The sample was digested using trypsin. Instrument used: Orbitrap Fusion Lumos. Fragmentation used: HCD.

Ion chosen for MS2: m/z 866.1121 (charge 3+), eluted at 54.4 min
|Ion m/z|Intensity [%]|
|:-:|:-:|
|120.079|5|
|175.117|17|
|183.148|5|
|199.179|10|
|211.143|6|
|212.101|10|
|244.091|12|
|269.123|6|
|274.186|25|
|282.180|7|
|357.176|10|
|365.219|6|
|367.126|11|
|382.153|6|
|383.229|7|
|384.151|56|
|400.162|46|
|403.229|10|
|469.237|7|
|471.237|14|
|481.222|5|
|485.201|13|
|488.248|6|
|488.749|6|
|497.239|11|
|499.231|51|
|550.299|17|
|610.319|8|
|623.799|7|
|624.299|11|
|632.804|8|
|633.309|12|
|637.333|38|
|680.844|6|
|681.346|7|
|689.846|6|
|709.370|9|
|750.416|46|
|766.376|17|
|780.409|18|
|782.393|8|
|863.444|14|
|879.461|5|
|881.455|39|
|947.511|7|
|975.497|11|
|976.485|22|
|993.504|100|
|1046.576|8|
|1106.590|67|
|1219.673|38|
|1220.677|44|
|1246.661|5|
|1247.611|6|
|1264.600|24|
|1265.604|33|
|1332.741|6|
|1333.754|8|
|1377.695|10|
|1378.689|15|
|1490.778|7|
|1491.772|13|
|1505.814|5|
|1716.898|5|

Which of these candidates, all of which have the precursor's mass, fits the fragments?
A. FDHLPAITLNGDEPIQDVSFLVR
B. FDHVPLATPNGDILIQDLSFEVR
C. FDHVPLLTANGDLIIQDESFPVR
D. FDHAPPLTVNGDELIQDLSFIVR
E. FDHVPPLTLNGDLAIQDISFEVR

B

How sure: 90%
Identified fragments: y8 = 993.504 | y9 = 1106.590 | internal-PNGD = 384.151 | b4 = 499.231 | b3 = 400.162 | y6 = 750.416 | y10 13C = 1220.677 | b8 = 881.455 | y5 = 637.333 | y10 = 1219.673 | b12 13C = 1265.604 | y2 = 274.186 | b12 = 1264.600 | y8-17 = 976.485 | b7 = 780.409 | y4 = 550.299 | y1 = 175.117 | b13 13C = 1378.689 | b8-18 = 863.444 | a4 = 471.237 | b12(2+) 13C = 633.309 | internal-QD = 244.091 | b12-18(2+) 13C = 624.299 | internal-PNGDI = 497.239 | y8-18 = 975.497 | b13 = 1377.695 | internal-IQD = 357.176 | y3 = 403.229 | b6 = 709.370 | b12(2+) = 632.804 | internal-PNGDIL = 610.319 | internal-PLA = 282.180 | b12-18(2+) = 623.799 | internal-PLAT = 383.229 | b14 = 1490.778 | internal-PL = 211.143 | y8-17(2+) = 488.749 | y8-18(2+) = 488.248 | internal-PNG = 269.123 | b3-18 = 382.153 | b4-18 = 481.222 | imm. F = 120.079